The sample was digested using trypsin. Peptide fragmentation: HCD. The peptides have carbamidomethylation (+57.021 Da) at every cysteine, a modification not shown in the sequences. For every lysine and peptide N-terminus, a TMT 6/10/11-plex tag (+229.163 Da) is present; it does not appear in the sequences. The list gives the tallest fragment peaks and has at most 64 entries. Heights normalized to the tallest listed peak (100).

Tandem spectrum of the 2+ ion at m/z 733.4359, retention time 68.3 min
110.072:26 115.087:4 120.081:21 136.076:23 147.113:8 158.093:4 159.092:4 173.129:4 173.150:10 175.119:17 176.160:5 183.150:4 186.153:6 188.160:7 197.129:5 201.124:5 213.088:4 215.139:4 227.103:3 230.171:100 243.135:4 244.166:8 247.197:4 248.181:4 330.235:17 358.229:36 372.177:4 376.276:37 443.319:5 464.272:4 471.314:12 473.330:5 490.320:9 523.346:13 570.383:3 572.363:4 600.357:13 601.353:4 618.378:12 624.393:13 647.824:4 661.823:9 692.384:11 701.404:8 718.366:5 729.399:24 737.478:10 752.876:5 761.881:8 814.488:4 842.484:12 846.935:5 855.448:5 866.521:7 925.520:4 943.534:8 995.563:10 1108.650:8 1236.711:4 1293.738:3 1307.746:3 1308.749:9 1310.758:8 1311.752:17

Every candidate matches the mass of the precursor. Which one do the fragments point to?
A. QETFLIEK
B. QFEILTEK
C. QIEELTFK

Candidate C, QIEELTFK. Matches (b and y ions) = 3 for A, 3 for B and 13 for C.

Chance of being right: 99%
Annotation: 120.081 is immonium F | 230.171 is intact tag | 330.235 is a1 | 358.229 is b1 | 372.177 is int(IEE) | 376.276 is y1 | 443.319 is a2 | 471.314 is b2 | 523.346 is y2 | 572.363 is a3 | 600.357 is b3 | 624.393 is y3 | 701.404 is a4 | 729.399 is b4 | 737.478 is y4 | 814.488 is a5 | 842.484 is b5 | 866.521 is y5 | 925.520 is b6-H2O | 943.534 is b6 | 995.563 is y6 | 1108.650 is y7